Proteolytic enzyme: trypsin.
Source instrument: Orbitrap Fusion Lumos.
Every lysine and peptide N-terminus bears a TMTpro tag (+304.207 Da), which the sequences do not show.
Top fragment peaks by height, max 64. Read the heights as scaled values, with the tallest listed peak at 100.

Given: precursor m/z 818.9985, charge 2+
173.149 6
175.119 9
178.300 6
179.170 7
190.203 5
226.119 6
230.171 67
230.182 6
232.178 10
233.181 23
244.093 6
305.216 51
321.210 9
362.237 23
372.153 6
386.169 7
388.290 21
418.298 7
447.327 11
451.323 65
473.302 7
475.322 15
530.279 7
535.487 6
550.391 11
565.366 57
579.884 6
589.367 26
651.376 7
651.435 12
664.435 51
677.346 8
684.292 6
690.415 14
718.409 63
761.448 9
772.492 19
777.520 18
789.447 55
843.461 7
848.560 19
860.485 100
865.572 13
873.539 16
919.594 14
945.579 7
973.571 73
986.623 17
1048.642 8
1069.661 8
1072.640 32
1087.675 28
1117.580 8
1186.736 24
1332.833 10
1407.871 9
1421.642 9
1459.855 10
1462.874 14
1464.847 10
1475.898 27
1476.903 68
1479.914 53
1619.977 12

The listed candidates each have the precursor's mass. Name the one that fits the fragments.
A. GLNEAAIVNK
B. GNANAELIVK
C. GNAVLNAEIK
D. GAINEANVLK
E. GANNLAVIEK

A

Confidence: firm
Peaks accounted for: 860.485 -> b6 | 973.571 -> b7 | 451.323 -> y1 | 718.409 -> b4 | 565.366 -> y2 | 789.447 -> b5 | 664.435 -> y3 | 305.216 -> tag ion | 1072.640 -> b8 | 589.367 -> b3 | 362.237 -> b1 | 848.560 -> y5 | 777.520 -> y4 | 475.322 -> b2 | 919.594 -> y6 | 690.415 -> a4 | 447.327 -> a2 | 761.448 -> a5 | 1048.642 -> y7 | 843.461 -> b6-NH3 | 386.169 -> NEAA internal | 945.579 -> a7 | 244.093 -> NE internal